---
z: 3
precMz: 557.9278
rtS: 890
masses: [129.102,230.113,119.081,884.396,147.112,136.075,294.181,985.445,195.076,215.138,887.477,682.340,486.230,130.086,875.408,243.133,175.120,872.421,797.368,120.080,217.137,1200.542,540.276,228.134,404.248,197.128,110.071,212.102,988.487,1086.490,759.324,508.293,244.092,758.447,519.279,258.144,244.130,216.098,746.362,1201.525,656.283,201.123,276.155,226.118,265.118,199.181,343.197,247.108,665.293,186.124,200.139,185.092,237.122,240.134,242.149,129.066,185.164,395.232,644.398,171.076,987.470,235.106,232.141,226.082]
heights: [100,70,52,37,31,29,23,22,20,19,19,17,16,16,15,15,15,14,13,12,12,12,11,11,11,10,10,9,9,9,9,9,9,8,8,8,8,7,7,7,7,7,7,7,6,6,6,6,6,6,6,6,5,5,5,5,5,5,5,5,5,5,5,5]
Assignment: TQIENTTSDYDKEK
Probability correct: 0.99
Mods: none
Molecular formula: C69H110N18O30
Calculated monoisotopic mass: 1670.7635 Da
Share of listed intensity explained: 50%
Bonds covered: 12 of 13
Fragment annotation: 129.102 y1-H2O, 230.113 b2, 884.396 y7, 147.112 y1, 136.075 imm(Y), 985.445 y8, 682.340 y5, 130.086 y1-NH3, 875.408 b8, 797.368 y6, 1200.542 y10, 404.248 y3, 212.102 b2-H2O, 1086.490 y9, 519.279 y4, 258.144 y2-H2O, 656.283 y11-H2O(2+), 276.155 y2, 343.197 b3, 665.293 y11(2+)

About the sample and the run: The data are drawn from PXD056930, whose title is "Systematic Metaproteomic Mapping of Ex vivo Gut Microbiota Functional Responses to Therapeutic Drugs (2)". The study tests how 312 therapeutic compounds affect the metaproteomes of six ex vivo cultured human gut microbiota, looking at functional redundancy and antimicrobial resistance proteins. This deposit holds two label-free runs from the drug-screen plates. The sample: organism: human gut metagenome; material: feces (ex vivo cultured gut microbiota). Peptides were generated by digestion with trypsin. Spectra from Orbitrap Exploris 480, fragmentation method HCD.